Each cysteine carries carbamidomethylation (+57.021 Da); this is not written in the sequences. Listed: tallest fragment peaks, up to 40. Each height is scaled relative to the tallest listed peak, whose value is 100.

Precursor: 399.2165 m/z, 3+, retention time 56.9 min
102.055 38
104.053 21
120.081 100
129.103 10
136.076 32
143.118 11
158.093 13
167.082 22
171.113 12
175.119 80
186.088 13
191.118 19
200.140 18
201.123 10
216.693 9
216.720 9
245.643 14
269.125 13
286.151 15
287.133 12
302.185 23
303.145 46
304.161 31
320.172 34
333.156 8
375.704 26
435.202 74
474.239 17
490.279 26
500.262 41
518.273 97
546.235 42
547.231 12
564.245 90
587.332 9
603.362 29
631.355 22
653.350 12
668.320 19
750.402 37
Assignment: FANLPNQVHR, probability 0.75
Measured neutral mass: 1194.628 Da
Peak annotations:
y1 +R: 175.12
y5: 653.35
y6 +P: 750.40
y6(2+): 375.70
b3 +FAN: 333.16
y1-17: 158.09
a2: 191.12
imm F: 120.08

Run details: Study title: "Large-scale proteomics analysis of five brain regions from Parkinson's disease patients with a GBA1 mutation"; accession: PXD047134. Source organism: Homo sapiens. Experimental condition: material: brain tissue; clinical group: idiopathic Parkinson's disease. The peptides result from digestion with trypsin. Acquisition details: instrument Q Exactive HF, fragmentation HCD.